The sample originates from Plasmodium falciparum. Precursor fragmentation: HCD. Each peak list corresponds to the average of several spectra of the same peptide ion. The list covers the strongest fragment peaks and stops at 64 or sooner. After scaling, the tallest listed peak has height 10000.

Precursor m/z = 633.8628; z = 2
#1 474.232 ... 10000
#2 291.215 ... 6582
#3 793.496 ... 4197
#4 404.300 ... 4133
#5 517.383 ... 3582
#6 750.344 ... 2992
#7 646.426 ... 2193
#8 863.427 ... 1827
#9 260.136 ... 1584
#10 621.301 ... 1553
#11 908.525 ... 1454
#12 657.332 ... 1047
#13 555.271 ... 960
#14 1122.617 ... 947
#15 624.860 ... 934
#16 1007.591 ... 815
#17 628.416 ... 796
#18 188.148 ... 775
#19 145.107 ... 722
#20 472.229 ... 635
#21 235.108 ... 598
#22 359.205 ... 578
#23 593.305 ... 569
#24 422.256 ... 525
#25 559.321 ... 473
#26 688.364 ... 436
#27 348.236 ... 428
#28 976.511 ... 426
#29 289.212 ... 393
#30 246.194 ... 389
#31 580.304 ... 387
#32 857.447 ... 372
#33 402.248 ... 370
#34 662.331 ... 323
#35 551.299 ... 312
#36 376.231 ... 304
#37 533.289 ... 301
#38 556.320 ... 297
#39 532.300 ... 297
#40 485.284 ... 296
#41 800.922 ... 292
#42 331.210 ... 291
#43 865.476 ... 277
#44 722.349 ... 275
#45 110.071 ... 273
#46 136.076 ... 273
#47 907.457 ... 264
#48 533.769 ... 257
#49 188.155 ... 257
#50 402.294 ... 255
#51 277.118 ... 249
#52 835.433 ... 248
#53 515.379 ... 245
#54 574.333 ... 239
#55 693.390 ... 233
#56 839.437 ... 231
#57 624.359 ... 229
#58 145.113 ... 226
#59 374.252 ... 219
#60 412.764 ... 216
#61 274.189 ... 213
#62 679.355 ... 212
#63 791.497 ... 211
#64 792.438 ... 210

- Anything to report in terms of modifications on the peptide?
  Yes, it has an iTRAQ 4-plex tag on the N-terminus and an iTRAQ 4-plex tag on K8.

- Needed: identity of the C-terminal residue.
  K, lysine.

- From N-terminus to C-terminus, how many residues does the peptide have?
  Peptide length = 8 residues.

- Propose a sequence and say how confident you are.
  [+144.1021]-DVDFELIK[+144.1021] (almost certain)

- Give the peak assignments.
  * 145.107 = cleaved tag
* 260.136 = b1
* 274.189 = y1-17
* 277.118 = internal-FE
* 291.215 = y1
* 331.210 = a2
* 359.205 = b2
* 404.300 = y2
* 474.232 = b3
* 517.383 = y3
* 593.305 = a4
* 621.301 = b4
* 624.860 = precursor-18^2+
* 628.416 = y4-18
* 646.426 = y4
* 722.349 = a5
* 750.344 = b5
* 793.496 = y5
* 835.433 = a6
* 863.427 = b6
* 908.525 = y6
* 976.511 = b7
* 1007.591 = y7

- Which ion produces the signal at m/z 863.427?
  m/z 863.427 is due to b6, that is, the first 6 residues (DVDFEL), charge 1+.

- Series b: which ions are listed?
  b1, b2, b3, b4, b5, b6 and b7.

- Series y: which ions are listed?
  y1, y2, y3, y4, y5, y6 and y7.